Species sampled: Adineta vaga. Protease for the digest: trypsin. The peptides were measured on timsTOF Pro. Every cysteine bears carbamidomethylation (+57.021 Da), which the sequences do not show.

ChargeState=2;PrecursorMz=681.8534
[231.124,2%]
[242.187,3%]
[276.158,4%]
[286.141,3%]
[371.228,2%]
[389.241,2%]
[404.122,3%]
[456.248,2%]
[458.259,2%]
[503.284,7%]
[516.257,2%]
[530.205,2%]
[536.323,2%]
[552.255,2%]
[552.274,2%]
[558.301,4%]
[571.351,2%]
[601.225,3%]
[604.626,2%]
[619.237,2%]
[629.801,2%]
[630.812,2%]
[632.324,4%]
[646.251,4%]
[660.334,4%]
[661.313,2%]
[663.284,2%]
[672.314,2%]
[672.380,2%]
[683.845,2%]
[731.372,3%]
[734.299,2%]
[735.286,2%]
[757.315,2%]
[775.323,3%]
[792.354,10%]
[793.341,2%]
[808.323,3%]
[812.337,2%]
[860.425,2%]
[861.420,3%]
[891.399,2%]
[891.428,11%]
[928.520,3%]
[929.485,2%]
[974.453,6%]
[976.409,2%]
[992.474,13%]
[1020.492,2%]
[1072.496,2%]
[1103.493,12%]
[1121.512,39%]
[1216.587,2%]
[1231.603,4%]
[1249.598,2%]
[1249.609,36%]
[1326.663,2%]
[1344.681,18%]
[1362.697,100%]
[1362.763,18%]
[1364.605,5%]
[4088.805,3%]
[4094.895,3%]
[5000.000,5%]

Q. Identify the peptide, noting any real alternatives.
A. LKETVCENIEK (prob. 99%)

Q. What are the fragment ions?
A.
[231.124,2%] ?
[242.187,3%] b2
[276.158,4%] y2
[286.141,3%] ?
[371.228,2%] b3
[389.241,2%] y3
[404.122,3%] CEN internal
[456.248,2%] ?
[458.259,2%] KETV internal
[503.284,7%] y4
[516.257,2%] ?
[530.205,2%] ?
[536.323,2%] ?
[552.255,2%] y9-H2O++
[552.274,2%] ?
[558.301,4%] ?
[571.351,2%] b5
[601.225,3%] ?
[604.626,2%] ?
[619.237,2%] ?
[629.801,2%] ?
[630.812,2%] ?
[632.324,4%] y5
[646.251,4%] ?
[660.334,4%] ?
[661.313,2%] ?
[663.284,2%] ?
[672.314,2%] ?
[672.380,2%] ?
[683.845,2%] ?
[731.372,3%] b6
[734.299,2%] ?
[735.286,2%] ?
[757.315,2%] ?
[775.323,3%] y6-NH3
[792.354,10%] y6
[793.341,2%] ?
[808.323,3%] ?
[812.337,2%] ?
[860.425,2%] b7
[861.420,3%] ?
[891.399,2%] ?
[891.428,11%] y7
[928.520,3%] ?
[929.485,2%] ?
[974.453,6%] b8
[976.409,2%] ?
[992.474,13%] y8
[1020.492,2%] ?
[1072.496,2%] ?
[1103.493,12%] y9-H2O
[1121.512,39%] y9
[1216.587,2%] b10
[1231.603,4%] y10-H2O
[1249.598,2%] ?
[1249.609,36%] y10
[1326.663,2%] ?
[1344.681,18%] ?
[1362.697,100%] prec
[1362.763,18%] ?
[1364.605,5%] ?
[4088.805,3%] ?
[4094.895,3%] ?
[5000.000,5%] ?

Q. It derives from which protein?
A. Cytosolic purine 5'-nucleotidase (BJG266_LOCUS25176, A0A814U6R4, Adineta steineri), residues 220 to 230; it is shared, with other genes numbering 3.

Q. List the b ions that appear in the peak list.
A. b2, b3, b5, b6, b7, b8 and b10.